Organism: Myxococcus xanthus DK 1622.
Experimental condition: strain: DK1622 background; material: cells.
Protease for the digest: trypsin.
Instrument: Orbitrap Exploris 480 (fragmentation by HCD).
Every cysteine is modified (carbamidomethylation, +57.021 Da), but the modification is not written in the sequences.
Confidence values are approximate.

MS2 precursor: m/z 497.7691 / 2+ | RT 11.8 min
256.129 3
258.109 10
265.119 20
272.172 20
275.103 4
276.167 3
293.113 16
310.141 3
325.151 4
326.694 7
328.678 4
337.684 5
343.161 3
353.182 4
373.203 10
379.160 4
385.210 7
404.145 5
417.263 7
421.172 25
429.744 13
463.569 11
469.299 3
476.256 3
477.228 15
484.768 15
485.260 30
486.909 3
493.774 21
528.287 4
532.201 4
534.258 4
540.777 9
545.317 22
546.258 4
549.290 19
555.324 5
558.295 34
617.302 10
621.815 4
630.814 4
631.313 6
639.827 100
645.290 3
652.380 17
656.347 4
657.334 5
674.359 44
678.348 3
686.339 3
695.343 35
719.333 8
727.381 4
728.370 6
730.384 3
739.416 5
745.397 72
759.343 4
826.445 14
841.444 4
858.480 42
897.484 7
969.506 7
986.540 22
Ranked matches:
1. PASSPPVPSR (0.85)
2. something else (0.15)
Modifications: none; Elemental formula: C43H71N13O14; Theoretical neutral mass: 993.5243 Da; Precursor mass error: -0.7 ppm; Intensity explained: 8%; Backbone bonds with an ion: 5 of 9; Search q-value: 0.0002; Organism: Myxococcus xanthus; Residues whose order the peaks leave open: P6-R10
Labelled peaks:
256.129 3 b3
258.109 10 unassigned
265.119 20 unassigned
272.172 20 unassigned
275.103 4 unassigned
276.167 3 unassigned
293.113 16 unassigned
310.141 3 unassigned
325.151 4 b4-18
326.694 7 y6(2+)
328.678 4 unassigned
337.684 5 unassigned
343.161 3 b4
353.182 4 unassigned
373.203 10 unassigned
379.160 4 unassigned
385.210 7 unassigned
404.145 5 unassigned
417.263 7 unassigned
421.172 25 unassigned
429.744 13 unassigned
463.569 11 unassigned
469.299 3 unassigned
476.256 3 unassigned
477.228 15 unassigned
484.768 15 unassigned
485.260 30 unassigned
486.909 3 unassigned
493.774 21 unassigned
528.287 4 unassigned
532.201 4 unassigned
534.258 4 unassigned
540.777 9 unassigned
545.317 22 unassigned
546.258 4 unassigned
549.290 19 unassigned
555.324 5 y5
558.295 34 unassigned
617.302 10 unassigned
621.815 4 unassigned
630.814 4 unassigned
631.313 6 unassigned
639.827 100 unassigned
645.290 3 unassigned
652.380 17 y6
656.347 4 unassigned
657.334 5 unassigned
674.359 44 unassigned
678.348 3 unassigned
686.339 3 unassigned
695.343 35 unassigned
719.333 8 unassigned
727.381 4 unassigned
728.370 6 unassigned
730.384 3 unassigned
739.416 5 y7
745.397 72 unassigned
759.343 4 unassigned
826.445 14 y8
841.444 4 unassigned
858.480 42 unassigned
897.484 7 y9
969.506 7 unassigned
986.540 22 unassigned